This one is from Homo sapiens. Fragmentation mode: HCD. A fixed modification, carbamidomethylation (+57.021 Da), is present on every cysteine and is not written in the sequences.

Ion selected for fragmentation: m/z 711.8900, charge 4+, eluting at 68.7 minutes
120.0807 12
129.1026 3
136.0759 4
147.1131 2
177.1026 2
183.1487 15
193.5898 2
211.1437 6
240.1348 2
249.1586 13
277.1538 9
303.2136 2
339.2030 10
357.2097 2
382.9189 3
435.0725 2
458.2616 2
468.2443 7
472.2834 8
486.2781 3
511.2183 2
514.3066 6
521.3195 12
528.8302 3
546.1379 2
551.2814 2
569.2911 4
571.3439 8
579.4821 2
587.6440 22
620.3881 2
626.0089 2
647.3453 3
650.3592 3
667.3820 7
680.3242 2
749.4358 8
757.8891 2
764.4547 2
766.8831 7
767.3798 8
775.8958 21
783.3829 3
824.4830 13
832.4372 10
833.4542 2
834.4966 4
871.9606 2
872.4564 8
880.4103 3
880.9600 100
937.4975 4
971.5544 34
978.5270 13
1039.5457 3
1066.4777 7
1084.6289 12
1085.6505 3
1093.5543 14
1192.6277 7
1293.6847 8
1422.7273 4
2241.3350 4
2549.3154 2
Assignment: IKDTLPVGFIPIQETVDTQEVAFRK
Confidence in the match: 99%
Modified residues: none
Calculated monoisotopic mass: 2843.5433 Da
Intensity explained: 78%
Bond coverage: 19 of 24
Taxon: Homo sapiens
Precursor neutral mass: 2843.531 Da
Order not fixed by the main ion series: I1-D3, P6-V7, T18-Q19, A22-F23
Marked peaks: 147.1131 -> y1; 303.2136 -> y2; 521.3195 -> y4; 620.3881 -> y5; 749.4358 -> y6; 978.5270 -> y8; 1093.5543 -> y9; 1192.6277 -> y10; 1293.6847 -> y11; 647.3453 -> y11++; 1422.7273 -> y12; 775.8958 -> y13++; 832.4372 -> y14++; 880.9600 -> y15++; 587.6440 -> y15+++; 937.4975 -> y16++; 1039.5457 -> y18++; 357.2097 -> b3; 458.2616 -> b4; 571.3439 -> b5; 824.4830 -> b8; 971.5544 -> b9; 486.2781 -> b9++; 1084.6289 -> b10; 129.1026 -> y1-H2O; 766.8831 -> y13-H2O++; 767.3798 -> y13-NH3++; 871.9606 -> y15-H2O++; 872.4564 -> y15-NH3++; 339.2030 -> b3-H2O; 183.1487 -> internal LP-CO; 211.1437 -> internal LP; 468.2443 -> internal PIQE; 569.2911 -> internal PIQET; 120.0807 -> imm(F)